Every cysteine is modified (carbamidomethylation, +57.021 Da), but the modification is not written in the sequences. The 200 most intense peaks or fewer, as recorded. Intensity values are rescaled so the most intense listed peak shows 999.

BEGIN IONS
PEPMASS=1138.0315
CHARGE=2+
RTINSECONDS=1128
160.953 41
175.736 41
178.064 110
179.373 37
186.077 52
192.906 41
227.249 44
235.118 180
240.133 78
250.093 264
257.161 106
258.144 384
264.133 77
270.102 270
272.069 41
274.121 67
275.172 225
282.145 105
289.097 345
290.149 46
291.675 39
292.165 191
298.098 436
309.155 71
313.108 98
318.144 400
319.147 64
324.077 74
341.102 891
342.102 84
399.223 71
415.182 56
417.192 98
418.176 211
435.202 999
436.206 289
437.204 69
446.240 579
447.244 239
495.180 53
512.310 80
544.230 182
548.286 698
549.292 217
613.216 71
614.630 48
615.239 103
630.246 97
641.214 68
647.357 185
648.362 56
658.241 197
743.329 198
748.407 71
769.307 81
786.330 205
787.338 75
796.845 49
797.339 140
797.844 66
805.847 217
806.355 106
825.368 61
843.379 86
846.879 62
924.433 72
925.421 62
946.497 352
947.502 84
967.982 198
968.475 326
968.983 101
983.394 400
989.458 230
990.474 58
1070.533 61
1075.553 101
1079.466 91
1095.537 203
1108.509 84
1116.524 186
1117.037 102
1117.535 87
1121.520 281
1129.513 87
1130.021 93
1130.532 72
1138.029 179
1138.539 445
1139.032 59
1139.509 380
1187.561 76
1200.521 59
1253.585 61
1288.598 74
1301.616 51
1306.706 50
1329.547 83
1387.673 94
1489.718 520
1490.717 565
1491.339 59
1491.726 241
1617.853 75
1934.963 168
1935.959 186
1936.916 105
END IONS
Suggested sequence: (carb)-CHPGYKPTTDEPTTVICQK - almost certain
Mods: carbamylation on the N-terminus
Monoisotopic mass: 2274.0409 Da
Precursor error: +3.3 ppm
Share of listed intensity explained: 64%
Bonds covered: 11 of 18
Taxon: Homo sapiens
Observed mass: 2274.048 Da
Ion assignments:
| m/z | ion |
|---|---|
| 235.118 | internal HP |
| 257.161 | y2-H2O |
| 258.144 | y2-NH3 |
| 274.121 | internal IC |
| 275.172 | y2 |
| 289.097 | internal CQ |
| 292.165 | internal YK |
| 313.108 | a2 |
| 318.144 | internal PGY |
| 319.147 | internal PGY 13C |
| 341.102 | b2 |
| 342.102 | b2 13C |
| 399.223 | internal PTTV |
| 415.182 | internal PTTD |
| 417.192 | y3-H2O |
| 418.176 | y3-NH3 |
| 435.202 | y3 |
| 436.206 | y3 13C |
| 446.240 | internal PGYK |
| 447.244 | internal PGYK 13C |
| 495.180 | b4 |
| 512.310 | internal PTTVI |
| 548.286 | y4 |
| 549.292 | y4 13C |
| 630.246 | a5 |
| 647.357 | y5 |
| 648.362 | y5 13C |
| 658.241 | b5 |
| 748.407 | y6 |
| 769.307 | b6-NH3 |
| 786.330 | b6 |
| 787.338 | b6 13C |
| 805.847 | b14-H2O 2+ |
| 806.355 | b14-H2O 2+ 13C |
| 946.497 | y8 |
| 947.502 | y8 13C |
| 967.982 | y17 2+ |
| 1075.553 | y9 |
| 1129.513 | parent-NH3 2+ |
| 1130.021 | parent-NH3 2+ 13C |
| 1130.532 | parent-NH3 2+ 13C2 |
| 1138.029 | parent 2+ |
| 1138.539 | parent 2+ 13C |
| 1139.032 | parent 2+ 13C2 |
| 1200.521 | b10 |
| 1329.547 | b11 |
| 1489.718 | y13 |
| 1490.717 | y13 13C |
| 1491.726 | y13 13C2 |
| 1934.963 | y17 |
| 1935.959 | y17 13C |

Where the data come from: The sample originates from Homo sapiens. Recorded for this sample: material: lung tissue; clinical group: adjacent non-tumor lung; method: label-free LC-MS/MS, Q Exactive, basic reversed-phase fractionation; fraction: bRPLC fraction 08. Proteins were cut into peptides with trypsin. Fragmented using HCD.